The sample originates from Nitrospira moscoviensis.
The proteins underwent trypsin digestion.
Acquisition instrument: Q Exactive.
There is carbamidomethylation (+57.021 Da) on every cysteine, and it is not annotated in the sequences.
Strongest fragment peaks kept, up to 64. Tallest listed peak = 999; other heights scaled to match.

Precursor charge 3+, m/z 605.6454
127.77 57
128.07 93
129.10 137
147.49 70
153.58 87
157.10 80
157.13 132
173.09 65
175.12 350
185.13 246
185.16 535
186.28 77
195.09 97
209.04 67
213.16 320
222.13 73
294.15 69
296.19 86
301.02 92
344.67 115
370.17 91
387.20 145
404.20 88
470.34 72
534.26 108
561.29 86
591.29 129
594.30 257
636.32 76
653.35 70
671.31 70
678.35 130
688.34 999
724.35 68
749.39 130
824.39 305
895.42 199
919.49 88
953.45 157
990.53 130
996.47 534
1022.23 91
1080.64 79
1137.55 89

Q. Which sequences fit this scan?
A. LAAEHGVAIGAHPGFPDR
Certainty: very high, 99%
Lower-ranked matches: -

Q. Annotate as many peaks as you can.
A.
| m/z | ion |
|---|---|
| 129.10 | internal-GV-CO |
| 157.10 | internal-GV |
| 157.13 | a2 |
| 175.12 | y1 |
| 185.13 | b2 |
| 195.09 | internal-HG |
| 294.15 | internal-HGV |
| 344.67 | y6++ |
| 370.17 | y3-NH3 |
| 387.20 | y3 |
| 404.20 | y7-H2O++ |
| 534.26 | y4 |
| 591.29 | y5 |
| 671.31 | y6-NH3 |
| 678.35 | b7 |
| 688.34 | y6 |
| 749.39 | b8 |
| 919.49 | b10 |
| 953.45 | y9 |
| 990.53 | b11 |
Probable second peptide in the scan: VLTATEFANSR, charge 2, m/z 604.81; its peaks: b2 213.16, y5 594.30, y7 824.39, y8 895.42, y9 996.47